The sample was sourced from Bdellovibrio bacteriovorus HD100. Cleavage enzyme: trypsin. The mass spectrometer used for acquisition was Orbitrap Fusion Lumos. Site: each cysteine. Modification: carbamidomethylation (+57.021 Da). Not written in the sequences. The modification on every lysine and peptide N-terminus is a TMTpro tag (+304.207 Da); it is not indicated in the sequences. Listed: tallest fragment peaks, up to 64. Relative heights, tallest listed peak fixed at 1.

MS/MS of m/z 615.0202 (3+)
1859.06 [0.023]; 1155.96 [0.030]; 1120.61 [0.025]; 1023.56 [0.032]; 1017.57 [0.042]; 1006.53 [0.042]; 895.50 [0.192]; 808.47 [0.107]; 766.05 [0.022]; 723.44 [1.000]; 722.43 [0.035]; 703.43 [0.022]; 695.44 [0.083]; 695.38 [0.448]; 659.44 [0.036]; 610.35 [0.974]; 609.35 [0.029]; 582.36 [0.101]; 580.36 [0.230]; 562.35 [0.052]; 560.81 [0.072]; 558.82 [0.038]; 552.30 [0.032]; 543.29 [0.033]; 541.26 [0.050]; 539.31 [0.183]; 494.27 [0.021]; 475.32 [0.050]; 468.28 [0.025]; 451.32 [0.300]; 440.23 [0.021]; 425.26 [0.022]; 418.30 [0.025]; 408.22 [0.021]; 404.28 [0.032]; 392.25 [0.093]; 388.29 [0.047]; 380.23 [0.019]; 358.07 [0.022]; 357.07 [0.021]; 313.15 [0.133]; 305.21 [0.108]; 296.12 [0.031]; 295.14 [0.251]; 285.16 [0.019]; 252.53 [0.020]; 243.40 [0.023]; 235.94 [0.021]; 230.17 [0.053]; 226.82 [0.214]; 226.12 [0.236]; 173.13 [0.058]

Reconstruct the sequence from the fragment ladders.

Neutral precursor mass: 1842.039 Da, from m/z 615.0202 at charge 3+.

y series, reading in from the C-terminus, initial value water plus a proton (19.018):
y1 451.32: +432.30 = K(+304.21)
y2 580.36: +129.04 = E
y3 695.38: +115.02 = D
y4 808.47: +113.09 = L/I
y5 895.50: +87.03 = S
y6 1023.56: +128.06 = Q
y7 1120.61: +97.05 = P
From the last y ion to the intact peptide (MH+): 722.44 = an unread stretch

b ladder from the N-terminus, baseline proton = 1.007:
b1 392.25: +391.24 = S with the terminal +304.21
b2 539.31: +147.06 = F
b3 610.35: +71.04 = A
b4 723.44: +113.09 = L/I

For the matched peptide, SFALPQSIDEK, the calculated mass is 1842.038 Da. The steps do not tell L from I, so the letters chosen there are not shown by the ladders.

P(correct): 99%
What each peak is:
226.12: internal-PQ
295.14: internal-PQS-H2O
305.21: whole tag
313.15: internal-PQS
392.25: b1+
451.32: y1+
539.31: b2+
541.26: internal-PQSID
552.30: y7-NH3++
560.81: y7++
562.35: y2-H2O+
580.36: y2+
582.36: a3+
610.35: b3+
695.38: y3+
695.44: a4+
723.44: b4+
808.47: y4+
895.50: y5+
1006.53: y6-NH3+
1017.57: b7-H2O+
1023.56: y6+
1120.61: y7+